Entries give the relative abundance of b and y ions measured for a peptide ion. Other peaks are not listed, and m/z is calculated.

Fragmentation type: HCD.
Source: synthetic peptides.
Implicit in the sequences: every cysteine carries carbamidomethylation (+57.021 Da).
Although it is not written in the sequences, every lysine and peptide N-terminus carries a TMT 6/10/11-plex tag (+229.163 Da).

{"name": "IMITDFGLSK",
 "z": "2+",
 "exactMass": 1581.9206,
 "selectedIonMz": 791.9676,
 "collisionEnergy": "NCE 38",
 "peak_mz": [343.254, 376.276, 463.308, 474.295, 576.392, 587.379, 633.413, 688.427, 780.482, 803.453, 895.509, 950.522, 996.556, 1007.543, 1109.640, 1120.627, 1207.659, 1240.681],
 "i": [100, 37, 46, 87, 12, 36, 29, 12, 55, 54, 15, 8, 29, 13, 13, 8, 4, 22],
 "label": ["b1", "y1", "y2", "b2", "y3", "b3", "y4", "b4", "y5", "b5", "y6", "b6", "y7", "b7", "y8", "b8", "b9", "y9"]}

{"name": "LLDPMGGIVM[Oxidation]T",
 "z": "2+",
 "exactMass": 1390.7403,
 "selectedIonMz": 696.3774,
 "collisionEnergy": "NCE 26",
 "peak_mz": [267.101, 343.254, 366.169, 456.338, 571.365, 668.418, 799.459, 821.390, 856.480, 913.501, 1026.586, 1125.654],
 "i": [38, 1, 17, 2, 25, 3, 17, 3, 11, 75, 100, 94],
 "label": ["y2", "b1", "y3", "b2", "b3", "b4", "b5", "y8", "b6", "b7", "b8", "b9"]}

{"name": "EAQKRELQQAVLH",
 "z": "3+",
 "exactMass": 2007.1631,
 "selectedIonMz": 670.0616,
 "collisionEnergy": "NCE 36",
 "peak_mz": [156.077, 269.161, 359.213, 368.229, 439.266, 536.337, 558.308, 600.859, 657.401, 721.430, 785.459, 820.978, 870.512, 927.054],
 "i": [100, 22, 3, 2, 1, 1, 1, 3, 3, 9, 42, 79, 43, 17],
 "label": ["y1", "y2", "b1", "y3", "y4", "b5++", "b3", "b6++", "b7++", "b8++", "b9++", "b10++", "b11++", "b12++"]}

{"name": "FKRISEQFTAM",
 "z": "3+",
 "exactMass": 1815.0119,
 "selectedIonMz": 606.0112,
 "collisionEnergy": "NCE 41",
 "peak_mz": [150.058, 221.095, 367.752, 377.239, 445.802, 502.344, 545.860, 610.382, 674.411, 747.945, 798.469, 1219.756],
 "i": [92, 33, 3, 3, 8, 2, 6, 75, 100, 26, 19, 2],
 "label": ["y1", "y2", "b2++", "b1", "b3++", "b4++", "b5++", "b6++", "b7++", "b8++", "b9++", "b6"]}